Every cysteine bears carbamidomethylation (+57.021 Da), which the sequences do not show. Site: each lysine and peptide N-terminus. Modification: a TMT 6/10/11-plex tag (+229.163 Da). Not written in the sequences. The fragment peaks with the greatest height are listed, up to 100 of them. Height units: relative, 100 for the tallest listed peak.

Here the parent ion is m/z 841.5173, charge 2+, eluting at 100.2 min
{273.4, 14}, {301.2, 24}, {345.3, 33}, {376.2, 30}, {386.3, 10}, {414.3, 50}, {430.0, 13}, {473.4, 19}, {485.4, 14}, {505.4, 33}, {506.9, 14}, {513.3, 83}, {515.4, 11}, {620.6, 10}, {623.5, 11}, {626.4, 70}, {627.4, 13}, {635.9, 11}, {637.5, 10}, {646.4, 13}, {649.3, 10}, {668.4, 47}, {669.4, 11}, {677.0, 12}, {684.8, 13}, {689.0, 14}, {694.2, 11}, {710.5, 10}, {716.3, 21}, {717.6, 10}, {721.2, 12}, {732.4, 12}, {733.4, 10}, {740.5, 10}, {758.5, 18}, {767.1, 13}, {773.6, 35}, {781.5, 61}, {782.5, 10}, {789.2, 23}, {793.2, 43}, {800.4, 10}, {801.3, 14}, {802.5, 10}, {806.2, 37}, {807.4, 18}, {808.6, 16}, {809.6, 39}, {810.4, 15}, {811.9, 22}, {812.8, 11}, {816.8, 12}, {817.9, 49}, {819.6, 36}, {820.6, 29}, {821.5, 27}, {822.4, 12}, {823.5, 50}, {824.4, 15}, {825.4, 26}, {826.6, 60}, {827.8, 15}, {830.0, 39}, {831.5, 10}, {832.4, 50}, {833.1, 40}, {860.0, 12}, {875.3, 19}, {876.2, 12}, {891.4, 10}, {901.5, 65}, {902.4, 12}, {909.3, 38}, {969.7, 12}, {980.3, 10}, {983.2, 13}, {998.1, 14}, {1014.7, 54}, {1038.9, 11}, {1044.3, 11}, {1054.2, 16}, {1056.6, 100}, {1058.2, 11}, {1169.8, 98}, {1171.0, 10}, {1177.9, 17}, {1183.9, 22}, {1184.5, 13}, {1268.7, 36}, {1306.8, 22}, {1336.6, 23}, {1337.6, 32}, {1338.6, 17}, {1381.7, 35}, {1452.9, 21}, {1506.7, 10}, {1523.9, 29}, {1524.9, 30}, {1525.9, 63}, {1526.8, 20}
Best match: ALVIFQLYEK, probability 99%
Mods: only the fixed ones | Chemical formula: C76[13C]8H134N14[15N]2O19 | Calculated mass: 1681.0220 Da | Explained intensity: 42% | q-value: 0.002 | Species: Homo sapiens | Neutral mass: 1681.020 Da | Residues the ladder does not order: none
Peak annotations:
273.4  a1
301.2  b1
376.2  y1
386.3  a2
414.3  b2
485.4  a3
505.4  y2
513.3  b3
626.4  b4
627.4  b4 M+1
668.4  y3
669.4  y3 M+1
773.6  b5
781.5  y4
782.5  y4 M+1
832.4  prec-H2O++
901.5  b6
902.4  b6 M+1
909.3  y5
1014.7  b7
1056.6  y6
1169.8  y7
1177.9  b8
1268.7  y8
1306.8  b9
1381.7  y9

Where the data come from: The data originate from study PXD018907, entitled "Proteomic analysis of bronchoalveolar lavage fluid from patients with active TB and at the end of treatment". Biological source: Homo sapiens. Exploratory study of the host proteome in bronchoalveolar lavage fluid supernatant from tuberculosis patients, comparing active pretreatment TB cases with clinically cured patients at the end of standard 6-month therapy (one of whom later relapsed). All ten patient samples were multiplexed in a single TMT 10-plex set and fractionated into 10 fractions before LC-MS. Experimental condition: material: bronchoalveolar lavage fluid supernatant; mixed groups: active TB pretreatment and end of treatment in one TMT set; extract: albumin and IgG depleted, C18 StageTip fractionated peptides; fraction: fraction 9. Proteins were digested with trypsin. Fragmentation: CID; instrument: Orbitrap Fusion Lumos. Expect fragment mass errors of up to 0.5 m/z.